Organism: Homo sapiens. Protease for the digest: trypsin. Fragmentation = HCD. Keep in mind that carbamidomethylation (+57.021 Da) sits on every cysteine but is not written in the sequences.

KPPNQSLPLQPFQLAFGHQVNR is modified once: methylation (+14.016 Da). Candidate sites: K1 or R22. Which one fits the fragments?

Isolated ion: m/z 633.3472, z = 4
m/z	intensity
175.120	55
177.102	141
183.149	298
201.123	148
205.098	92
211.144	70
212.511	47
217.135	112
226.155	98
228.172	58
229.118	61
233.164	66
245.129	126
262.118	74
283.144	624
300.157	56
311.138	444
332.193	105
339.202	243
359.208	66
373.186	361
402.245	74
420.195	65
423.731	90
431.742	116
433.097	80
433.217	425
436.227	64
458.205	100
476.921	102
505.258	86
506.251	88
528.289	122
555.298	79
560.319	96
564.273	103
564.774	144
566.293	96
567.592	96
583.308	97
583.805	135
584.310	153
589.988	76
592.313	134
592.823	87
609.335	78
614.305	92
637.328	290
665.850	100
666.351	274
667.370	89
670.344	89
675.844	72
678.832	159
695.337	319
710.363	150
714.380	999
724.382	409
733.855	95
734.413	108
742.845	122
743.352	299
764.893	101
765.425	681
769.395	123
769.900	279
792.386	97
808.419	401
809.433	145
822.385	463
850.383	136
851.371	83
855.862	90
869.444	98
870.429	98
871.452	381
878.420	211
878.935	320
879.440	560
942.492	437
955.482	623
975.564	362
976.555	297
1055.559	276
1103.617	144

y12(2+) at 714.380, b7 at 765.425 and y8 at 942.492 can be explained by R22 but not by K1. The modified residue is R22: KPPNQSLPLQPFQLAFGHQVNR(me).

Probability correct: 0.99
Peak annotations: 714.38 y12(2+), 765.43 b7, 942.49 y8, 724.38 y6, 871.45 y7, 975.56 b9, 373.19 int(QPF), 637.33 int(PPNQSL), 769.90 y13-NH3(2+), 1055.56 y9, 339.20 int(PLQ), 584.31 y10-NH3(2+)+i, 1103.62 b10, 583.81 y10-NH3(2+), 592.31 y10(2+), 528.29 y9(2+), 431.74 b8(2+), 665.85 y11(2+), 226.16 b2, 667.37 y5, 402.25 y3, 436.23 y7(2+)